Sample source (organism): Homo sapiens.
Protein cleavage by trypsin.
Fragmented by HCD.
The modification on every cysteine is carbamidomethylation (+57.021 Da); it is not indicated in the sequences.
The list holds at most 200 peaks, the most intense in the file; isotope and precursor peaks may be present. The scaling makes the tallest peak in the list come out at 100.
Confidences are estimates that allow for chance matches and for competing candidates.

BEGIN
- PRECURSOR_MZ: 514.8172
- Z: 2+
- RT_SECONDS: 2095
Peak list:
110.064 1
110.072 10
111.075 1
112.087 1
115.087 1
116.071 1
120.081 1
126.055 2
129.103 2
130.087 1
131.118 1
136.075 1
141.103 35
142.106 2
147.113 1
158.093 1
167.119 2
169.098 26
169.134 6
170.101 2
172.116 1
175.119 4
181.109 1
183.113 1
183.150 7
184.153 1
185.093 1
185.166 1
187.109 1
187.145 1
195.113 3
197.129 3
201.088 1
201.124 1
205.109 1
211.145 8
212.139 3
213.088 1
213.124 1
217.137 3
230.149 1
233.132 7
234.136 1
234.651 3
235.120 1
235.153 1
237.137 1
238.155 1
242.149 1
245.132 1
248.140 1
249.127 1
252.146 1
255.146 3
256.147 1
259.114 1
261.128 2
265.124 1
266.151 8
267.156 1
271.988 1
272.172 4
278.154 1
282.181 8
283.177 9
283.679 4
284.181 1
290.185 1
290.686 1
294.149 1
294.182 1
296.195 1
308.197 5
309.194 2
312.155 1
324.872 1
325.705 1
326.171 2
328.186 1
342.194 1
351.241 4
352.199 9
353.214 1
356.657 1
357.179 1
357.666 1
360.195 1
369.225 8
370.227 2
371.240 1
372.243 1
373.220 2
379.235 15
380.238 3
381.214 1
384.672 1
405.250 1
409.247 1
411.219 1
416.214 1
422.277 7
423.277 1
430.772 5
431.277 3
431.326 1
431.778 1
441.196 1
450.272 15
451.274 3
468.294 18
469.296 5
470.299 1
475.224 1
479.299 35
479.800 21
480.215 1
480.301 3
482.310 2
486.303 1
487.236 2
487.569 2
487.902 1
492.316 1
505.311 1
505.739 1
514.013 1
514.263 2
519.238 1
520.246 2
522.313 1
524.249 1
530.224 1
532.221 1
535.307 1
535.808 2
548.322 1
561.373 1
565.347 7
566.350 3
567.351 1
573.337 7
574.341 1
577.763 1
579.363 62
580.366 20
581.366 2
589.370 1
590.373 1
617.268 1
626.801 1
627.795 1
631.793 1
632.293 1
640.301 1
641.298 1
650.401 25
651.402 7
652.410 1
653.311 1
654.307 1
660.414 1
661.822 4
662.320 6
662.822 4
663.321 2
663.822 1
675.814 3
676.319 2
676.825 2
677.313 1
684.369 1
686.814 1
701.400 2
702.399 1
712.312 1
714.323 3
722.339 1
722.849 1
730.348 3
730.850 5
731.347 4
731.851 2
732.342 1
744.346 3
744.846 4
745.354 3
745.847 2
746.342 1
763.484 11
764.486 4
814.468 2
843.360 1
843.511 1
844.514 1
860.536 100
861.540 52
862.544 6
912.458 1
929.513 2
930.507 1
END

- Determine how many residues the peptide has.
  Length: 10 residues.

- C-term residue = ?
  Arginine, symbol R.

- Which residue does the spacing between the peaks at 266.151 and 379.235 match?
  The residue matching the gap of 113.084 is leucine or isoleucine (L/I), residue mass 113.084.

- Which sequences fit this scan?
    APPLAPLPPR (prob. 99%)

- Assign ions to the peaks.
  112.087	R-NH3 immonium
141.103	a2
142.106	a2 M+1
158.093	y1-NH3
167.119	internal PP-CO
169.098	b2
170.101	b2 M+1
175.119	y1
183.150	internal PL-CO
184.153	internal PL-CO M+1
195.113	internal PP
211.145	internal PL
238.155	a3
248.140	b3-H2O
255.146	y2-NH3
256.147	y2-NH3 M+1
266.151	b3
267.156	b3 M+1
272.172	y2
282.181	internal PLA
290.185	y5++
290.686	y5++ M+1
308.197	internal PPL
325.705	y6++
351.241	a4
352.199	y3-NH3
369.225	y3
370.227	y3 M+1
379.235	b4
380.238	b4 M+1
405.250	internal PLPP
422.277	a5
423.277	a5 M+1
430.772	y8++
431.277	y8++ M+1
431.778	y8++ M+2
450.272	b5
451.274	b5 M+1
479.299	y9++
479.800	y9++ M+1
480.301	y9++ M+2
482.310	y4
492.316	internal PLAPL
579.363	y5
580.366	y5 M+1
581.366	y5 M+2
589.370	internal PPLAPL
650.401	y6
651.402	y6 M+1
652.410	y6 M+2
660.414	b7
763.484	y7
764.486	y7 M+1
843.511	y8-NH3
844.514	y8-NH3 M+1
860.536	y8
861.540	y8 M+1
862.544	y8 M+2

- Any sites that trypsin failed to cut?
  Zero.

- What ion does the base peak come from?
  The ion at m/z 860.536 is y8, corresponding to the last 8 residues (PLAPLPPR), charge 1+.

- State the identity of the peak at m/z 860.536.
  m/z 860.536 is due to y8, that is, the last 8 residues (PLAPLPPR), charge 1+.